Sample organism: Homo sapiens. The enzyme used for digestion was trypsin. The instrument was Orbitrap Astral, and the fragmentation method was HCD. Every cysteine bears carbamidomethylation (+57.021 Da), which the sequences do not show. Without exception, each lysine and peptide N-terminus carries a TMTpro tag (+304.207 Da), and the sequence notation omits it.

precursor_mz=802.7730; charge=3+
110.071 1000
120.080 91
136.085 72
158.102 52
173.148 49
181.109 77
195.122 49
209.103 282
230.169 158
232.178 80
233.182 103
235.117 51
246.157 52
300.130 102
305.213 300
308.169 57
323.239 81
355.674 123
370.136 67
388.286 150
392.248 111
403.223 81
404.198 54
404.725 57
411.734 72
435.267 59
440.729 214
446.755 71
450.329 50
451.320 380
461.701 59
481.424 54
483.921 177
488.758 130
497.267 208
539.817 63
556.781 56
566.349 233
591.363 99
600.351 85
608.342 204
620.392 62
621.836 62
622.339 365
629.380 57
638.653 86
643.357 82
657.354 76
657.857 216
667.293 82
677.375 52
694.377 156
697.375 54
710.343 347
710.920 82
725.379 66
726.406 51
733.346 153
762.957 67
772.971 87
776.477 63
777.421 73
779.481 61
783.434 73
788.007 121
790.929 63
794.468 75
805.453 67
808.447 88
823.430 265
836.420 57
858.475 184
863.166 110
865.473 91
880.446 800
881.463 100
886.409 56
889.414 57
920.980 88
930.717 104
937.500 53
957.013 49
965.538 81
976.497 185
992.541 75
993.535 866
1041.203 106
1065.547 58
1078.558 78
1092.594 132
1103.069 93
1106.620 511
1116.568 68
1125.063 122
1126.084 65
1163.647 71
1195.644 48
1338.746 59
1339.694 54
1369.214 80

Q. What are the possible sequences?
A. SCGTIGLIHAVANNQDK
Confidence in the match: secure, 99%

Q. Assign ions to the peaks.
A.
| m/z | ion |
|---|---|
| 451.320 | y1 +K |
| 566.349 | y2 +D |
| 808.447 | y4 +NQ |
| 404.725 | y4++ |
| 497.267 | y6++ +AN |
| 1092.594 | y7 +V |
| 1163.647 | y8 +A |
| 392.248 | b1 +S |
| 710.343 | b4 +CGT |
| 823.430 | b5 +I |
| 880.446 | b6 +G |
| 993.535 | b7 +L |
| 1106.620 | b8 +I |
| 622.339 | b9++ +H |
| 657.857 | b10++ +A |
| 920.980 | b15++ |
| 677.375 | y3-NH3 |
| 976.497 | y6-NH3 |
| 488.758 | y6-NH3++ |
| 783.434 | y12-H2O++ |
| 790.929 | b13-H2O++ |
| 965.538 | a7 |
| 181.109 | int(HA-CO) |
| 209.103 | int(HA) |
| 300.130 | int(ANN) |
| 308.169 | int(HAV) |
| 110.071 | imm. H |
| 305.213 | tag ion |

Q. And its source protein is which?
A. Ubiquitin carboxyl-terminal hydrolase isozyme L1 (UCHL1, P09936), residues 89 to 105.

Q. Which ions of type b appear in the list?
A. b1, b4, b5, b6, b7, b8, b9, b10 and b15.

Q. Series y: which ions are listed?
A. y1, y2, y4, y6, y7 and y8.